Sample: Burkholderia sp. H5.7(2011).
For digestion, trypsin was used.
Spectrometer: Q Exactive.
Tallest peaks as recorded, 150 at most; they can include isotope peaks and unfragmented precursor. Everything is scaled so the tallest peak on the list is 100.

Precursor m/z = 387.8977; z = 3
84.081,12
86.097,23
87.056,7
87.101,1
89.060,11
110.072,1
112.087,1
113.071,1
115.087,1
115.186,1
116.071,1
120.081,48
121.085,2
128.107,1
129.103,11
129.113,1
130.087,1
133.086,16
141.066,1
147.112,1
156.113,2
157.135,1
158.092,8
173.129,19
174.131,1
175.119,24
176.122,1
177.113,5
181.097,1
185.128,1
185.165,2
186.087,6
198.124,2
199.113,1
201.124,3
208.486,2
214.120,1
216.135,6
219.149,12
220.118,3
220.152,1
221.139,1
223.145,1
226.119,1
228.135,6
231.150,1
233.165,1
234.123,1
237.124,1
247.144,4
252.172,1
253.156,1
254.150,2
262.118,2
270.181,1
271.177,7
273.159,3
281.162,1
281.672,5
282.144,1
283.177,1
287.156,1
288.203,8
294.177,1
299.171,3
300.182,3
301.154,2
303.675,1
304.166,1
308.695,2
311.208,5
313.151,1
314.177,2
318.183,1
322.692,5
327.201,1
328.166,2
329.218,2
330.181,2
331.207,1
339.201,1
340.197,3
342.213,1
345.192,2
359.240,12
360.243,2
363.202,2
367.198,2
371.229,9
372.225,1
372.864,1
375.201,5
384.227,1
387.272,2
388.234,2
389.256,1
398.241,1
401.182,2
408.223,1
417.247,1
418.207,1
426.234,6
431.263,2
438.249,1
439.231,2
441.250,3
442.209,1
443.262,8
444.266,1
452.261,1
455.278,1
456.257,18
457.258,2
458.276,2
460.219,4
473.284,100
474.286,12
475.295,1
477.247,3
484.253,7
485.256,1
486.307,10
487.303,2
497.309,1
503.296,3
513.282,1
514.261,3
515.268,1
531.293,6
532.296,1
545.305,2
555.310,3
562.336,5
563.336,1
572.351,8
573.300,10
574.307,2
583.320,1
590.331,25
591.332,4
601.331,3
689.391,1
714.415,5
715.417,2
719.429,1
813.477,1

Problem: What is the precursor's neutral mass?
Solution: 1160.671 Da, which is the difference m/z − 1.00728 multiplied by 3.

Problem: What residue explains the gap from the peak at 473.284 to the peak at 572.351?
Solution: The gap equals 99.067 and corresponds to valine (V), which has a residue mass of 99.068.

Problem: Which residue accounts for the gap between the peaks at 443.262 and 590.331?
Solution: A difference of 147.069 is observed; it matches phenylalanine (F), residue mass 147.068.

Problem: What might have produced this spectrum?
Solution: SKINFVNALR - 99%

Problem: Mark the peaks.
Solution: 84.08 is immonium K-NH3 | 86.10 is immonium L/I | 87.06 is immonium N | 87.10 is immonium L/I isotope | 112.09 is immonium R-NH3 | 120.08 is immonium F | 121.09 is immonium F isotope | 129.11 is immonium R | 157.14 is int AL-CO | 158.09 is y(1)-NH3 | 175.12 is y(1) | 176.12 is y(1) isotope | 185.13 is int AL | 186.09 is int NA | 198.12 is b(2)-H2O | 214.12 is int VN | 216.14 is b(2) | 219.15 is int FV-CO | 220.15 is int FV-CO isotope | 228.14 is int IN | 234.12 is int NF-CO | 247.14 is int FV | 262.12 is int NF | 271.18 is y(2)-NH3 | 287.16 is b(5)-NH3 2+ | 288.20 is y(2) | 299.17 is int NAL | 311.21 is b(3)-H2O | 329.22 is b(3) | 342.21 is y(3)-NH3 | 359.24 is y(3) | 360.24 is y(3) isotope | 375.20 is int INF | 398.24 is int VNAL | 426.23 is b(4)-NH3 | 443.26 is b(4) | 444.27 is b(4) isotope | 456.26 is y(4)-NH3 | 457.26 is y(4)-NH3 isotope | 473.28 is y(4) | 474.29 is y(4) isotope | 503.30 is int KINF | 562.34 is a(5) | 563.34 is a(5) isotope | 572.35 is y(5) | 573.30 is b(5)-NH3 | 574.31 is b(5)-NH3 isotope | 590.33 is b(5) | 591.33 is b(5) isotope